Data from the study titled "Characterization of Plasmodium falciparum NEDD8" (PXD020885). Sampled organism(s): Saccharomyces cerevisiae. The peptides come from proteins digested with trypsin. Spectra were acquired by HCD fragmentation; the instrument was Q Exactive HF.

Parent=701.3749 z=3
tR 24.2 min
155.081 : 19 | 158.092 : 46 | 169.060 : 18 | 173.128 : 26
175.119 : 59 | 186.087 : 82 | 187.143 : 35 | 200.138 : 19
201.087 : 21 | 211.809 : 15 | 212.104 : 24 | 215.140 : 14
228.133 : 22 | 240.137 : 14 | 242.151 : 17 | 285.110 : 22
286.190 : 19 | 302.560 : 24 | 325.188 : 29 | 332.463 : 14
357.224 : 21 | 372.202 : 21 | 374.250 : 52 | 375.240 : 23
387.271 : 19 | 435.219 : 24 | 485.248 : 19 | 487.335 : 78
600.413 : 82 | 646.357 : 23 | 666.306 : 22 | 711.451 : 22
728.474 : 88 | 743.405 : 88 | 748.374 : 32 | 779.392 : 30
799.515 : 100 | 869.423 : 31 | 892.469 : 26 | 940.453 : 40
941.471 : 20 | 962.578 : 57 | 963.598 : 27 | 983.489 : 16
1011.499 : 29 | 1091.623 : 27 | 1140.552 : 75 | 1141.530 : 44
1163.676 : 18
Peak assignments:
ion	m/z
a2	158.092
b2-NH3	169.060
y1	175.119
b2	186.087
int. AK	200.138
int. EA	201.087
int. QL	242.151
y2-NH3	286.190
y3-NH3	357.224
y3	374.250
b8²⁺	435.219
int. AQRE	485.248
y4	487.335
y5	600.413
y6-NH3	711.451
y6	728.474
y7	799.515
b8	869.423
b9	940.453
y8	962.578
b10	1011.499
y9	1091.623
b11	1140.552
Call: NAQAQREAAAEYAQLLAKR (99%)
Elemental formula: C89H148N30O29 | Monoisotopic mass: 2101.1028 Da | Bond coverage: 11 of 18 | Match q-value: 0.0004 | Protein: Small ribosomal subunit protein eS6A (RPS6A, P0CX37) | Taxon: Saccharomyces cerevisiae | Neutral mass: 2101.103 Da